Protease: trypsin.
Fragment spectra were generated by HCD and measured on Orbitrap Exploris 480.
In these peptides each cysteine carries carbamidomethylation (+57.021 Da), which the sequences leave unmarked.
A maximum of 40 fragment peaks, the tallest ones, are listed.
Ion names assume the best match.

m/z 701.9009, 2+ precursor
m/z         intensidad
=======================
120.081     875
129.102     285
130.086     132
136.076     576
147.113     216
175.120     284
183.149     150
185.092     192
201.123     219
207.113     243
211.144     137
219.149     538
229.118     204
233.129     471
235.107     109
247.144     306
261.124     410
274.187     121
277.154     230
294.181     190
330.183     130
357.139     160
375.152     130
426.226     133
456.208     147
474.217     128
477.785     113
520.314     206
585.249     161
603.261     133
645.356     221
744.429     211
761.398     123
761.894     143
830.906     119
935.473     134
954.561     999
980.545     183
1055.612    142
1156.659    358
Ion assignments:
120.081  imm(F)
175.120  y1+
183.149  int(PL-CO)
201.123  int(EV-CO)
211.144  int(PL)
219.149  a2+
229.118  int(EV)
247.144  b2+
274.187  y2+
330.183  b3-H2O+
477.785  y8++
645.356  y5+
744.429  y6+
954.561  y8+
1055.612  y9+
1156.659  y10+
Sequences that fit: {"VFTTPLVIEEVR": "99%"}
PTMs: none
Calculated monoisotopic mass: 1401.7868 Da
Mass error: +0.3 ppm
Backbone bonds with an ion: 7 of 11
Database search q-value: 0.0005
Observed mass: 1401.787 Da
Residues whose order the peaks leave open: V1-F2, P5-L6, I8-E10